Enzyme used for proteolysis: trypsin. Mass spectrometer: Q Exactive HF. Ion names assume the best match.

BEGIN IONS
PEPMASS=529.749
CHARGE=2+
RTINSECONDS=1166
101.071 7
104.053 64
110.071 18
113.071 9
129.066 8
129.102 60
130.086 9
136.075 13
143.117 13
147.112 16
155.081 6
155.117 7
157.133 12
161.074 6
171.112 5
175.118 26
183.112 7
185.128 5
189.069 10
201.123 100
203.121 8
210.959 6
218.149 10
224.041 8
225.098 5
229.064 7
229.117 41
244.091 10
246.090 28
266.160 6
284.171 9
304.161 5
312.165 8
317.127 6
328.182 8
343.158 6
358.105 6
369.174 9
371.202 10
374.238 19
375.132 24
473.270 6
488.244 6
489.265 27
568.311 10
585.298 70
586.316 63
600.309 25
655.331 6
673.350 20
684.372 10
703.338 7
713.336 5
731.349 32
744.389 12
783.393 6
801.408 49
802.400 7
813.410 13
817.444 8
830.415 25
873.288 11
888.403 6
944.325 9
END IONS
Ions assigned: 175.118 = y1, 304.161 = y2, 488.244 = y4, 585.298 = y5, 684.372 = y6, 813.410 = y7, 246.090 = b2, 375.132 = b3, 229.064 = b2-NH3, 358.105 = b3-NH3, 343.158 = int(NEV), 104.053 = imm(M)
Best candidate: MNEVPPSER
Confidence: very high, 99%
Also possible: nothing close
Elemental formula: C43H71N13O16S | Calculated monoisotopic mass: 1057.4862 Da | Explained intensity: 25% | Cleavages seen: 6 of 8 | Precursor neutral mass: 1057.483 Da